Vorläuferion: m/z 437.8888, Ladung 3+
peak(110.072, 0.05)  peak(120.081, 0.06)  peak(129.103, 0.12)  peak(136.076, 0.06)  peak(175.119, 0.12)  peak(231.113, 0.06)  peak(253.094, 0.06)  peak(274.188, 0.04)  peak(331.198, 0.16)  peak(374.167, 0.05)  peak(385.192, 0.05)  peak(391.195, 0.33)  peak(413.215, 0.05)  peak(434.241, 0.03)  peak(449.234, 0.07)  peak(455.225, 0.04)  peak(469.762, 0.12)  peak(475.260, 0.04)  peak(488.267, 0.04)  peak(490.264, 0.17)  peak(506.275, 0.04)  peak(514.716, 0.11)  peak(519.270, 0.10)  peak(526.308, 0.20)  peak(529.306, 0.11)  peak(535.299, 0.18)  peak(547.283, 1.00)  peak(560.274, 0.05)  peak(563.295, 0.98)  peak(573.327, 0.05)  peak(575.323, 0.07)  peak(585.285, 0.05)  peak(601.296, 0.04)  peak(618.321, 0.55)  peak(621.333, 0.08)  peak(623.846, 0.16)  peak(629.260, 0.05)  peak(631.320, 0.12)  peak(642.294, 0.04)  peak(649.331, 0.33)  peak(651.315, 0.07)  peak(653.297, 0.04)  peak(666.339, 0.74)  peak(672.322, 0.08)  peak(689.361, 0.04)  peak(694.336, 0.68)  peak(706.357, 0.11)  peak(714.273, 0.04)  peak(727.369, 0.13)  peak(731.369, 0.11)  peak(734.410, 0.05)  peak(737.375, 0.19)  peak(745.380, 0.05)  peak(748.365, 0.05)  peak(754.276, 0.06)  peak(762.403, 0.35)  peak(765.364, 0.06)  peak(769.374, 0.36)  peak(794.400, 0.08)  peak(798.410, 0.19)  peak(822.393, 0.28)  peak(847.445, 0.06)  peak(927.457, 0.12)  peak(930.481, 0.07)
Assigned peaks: 175.119 [y1 +R] | 391.195 [y3 +TD] | 490.264 [y4 +V] | 547.283 [y5 +G] | 618.321 [y6 +A] | 506.275 [b4] | 563.295 [b5 +G] | 694.336 [b6 +M] | 822.393 [b8 +AG] | 374.167 [y3-NH3] | 601.296 [y6-NH3] | 488.267 [b4-H2O] | 535.299 [a5] | 666.339 [a6] | 794.400 [a8] | 120.081 [F immonium]
Leading candidate: RFTTGMAGVTDR, probability 0.99
Modifications: none
Chemical formula: C54H90N18O18S
Theoretical neutral mass: 1310.6401 Da
Intensity explained: 53%
Bonds covered: 7 of 11
Neutral mass: 1310.645 Da
Residues whose order the peaks leave open: R1-T4, T10-D11

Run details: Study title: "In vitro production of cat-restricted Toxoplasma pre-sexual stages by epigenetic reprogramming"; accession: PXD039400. Species listed for the study: Homo sapiens and Toxoplasma gondii RH. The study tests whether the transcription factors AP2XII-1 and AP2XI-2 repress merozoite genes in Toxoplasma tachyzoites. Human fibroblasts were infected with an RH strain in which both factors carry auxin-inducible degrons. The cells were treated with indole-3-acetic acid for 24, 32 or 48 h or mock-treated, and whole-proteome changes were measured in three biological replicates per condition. The sample: strain: RH AP2XII-1 mAID / AP2XI-2 mAID; material: infected human foreskin fibroblast cells; genotype: AP2XII-1 and AP2XI-2 conditional double knockdown (auxin-inducible degron); treatment: indole-3-acetic acid (AP2 depletion); time: 48 h; medium: DMEM with 10% fetal bovine serum. Peptides were generated by digestion with trypsin. The mass spectrometer was Q Exactive HF.